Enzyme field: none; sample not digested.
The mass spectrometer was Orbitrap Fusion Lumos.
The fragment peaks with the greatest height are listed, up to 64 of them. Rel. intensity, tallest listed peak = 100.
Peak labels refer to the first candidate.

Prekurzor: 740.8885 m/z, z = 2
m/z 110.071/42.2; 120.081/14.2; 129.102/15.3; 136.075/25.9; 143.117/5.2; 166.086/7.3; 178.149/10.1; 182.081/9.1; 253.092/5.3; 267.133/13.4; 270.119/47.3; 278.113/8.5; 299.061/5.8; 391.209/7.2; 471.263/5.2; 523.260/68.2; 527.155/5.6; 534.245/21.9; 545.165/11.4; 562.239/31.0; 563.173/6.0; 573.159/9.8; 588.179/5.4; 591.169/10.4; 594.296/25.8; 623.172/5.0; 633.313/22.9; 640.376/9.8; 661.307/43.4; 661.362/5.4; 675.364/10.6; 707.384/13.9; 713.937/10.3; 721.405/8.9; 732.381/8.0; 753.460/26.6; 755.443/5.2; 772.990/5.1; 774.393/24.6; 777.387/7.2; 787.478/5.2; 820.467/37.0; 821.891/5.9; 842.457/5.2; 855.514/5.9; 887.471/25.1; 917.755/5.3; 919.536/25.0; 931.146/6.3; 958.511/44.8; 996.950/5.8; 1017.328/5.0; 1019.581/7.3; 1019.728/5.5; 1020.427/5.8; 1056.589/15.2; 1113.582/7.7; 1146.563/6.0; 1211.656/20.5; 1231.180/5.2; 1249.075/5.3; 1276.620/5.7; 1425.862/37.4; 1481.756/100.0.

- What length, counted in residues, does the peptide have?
  14 residues long.

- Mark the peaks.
  y2 at 270.119, y5 at 523.260, y6 at 594.296, y7 at 707.384, y8 at 820.467, y9 at 919.536, y10 at 1056.589, b3 at 278.113, b5 at 562.239, b6 at 661.307, b7 at 774.393, b8 at 887.471, b9 at 958.511, b12 at 1211.656, y2-NH3 at 253.092, a5 at 534.245, a6 at 633.313, precursor-NH3²⁺ at 732.381, internal-PGVH at 391.209, immonium H at 110.071, immonium F at 120.081, immonium Y at 136.075

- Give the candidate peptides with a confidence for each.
  GGYFHVLLAPGVHN (high)

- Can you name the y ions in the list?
  y2, y5, y6, y7, y8, y9 and y10.

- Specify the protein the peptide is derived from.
  Carboxypeptidase D (CPD, O75976, Homo sapiens), residues 1245 to 1258.

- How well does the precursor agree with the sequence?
  The calculated m/z equals 740.8884; accordingly, the error equals +0.1 ppm.

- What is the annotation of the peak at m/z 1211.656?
  m/z 1211.656 is labelled b12, which refers to the first 12 residues (GGYFHVLLAPGV), charge 1+.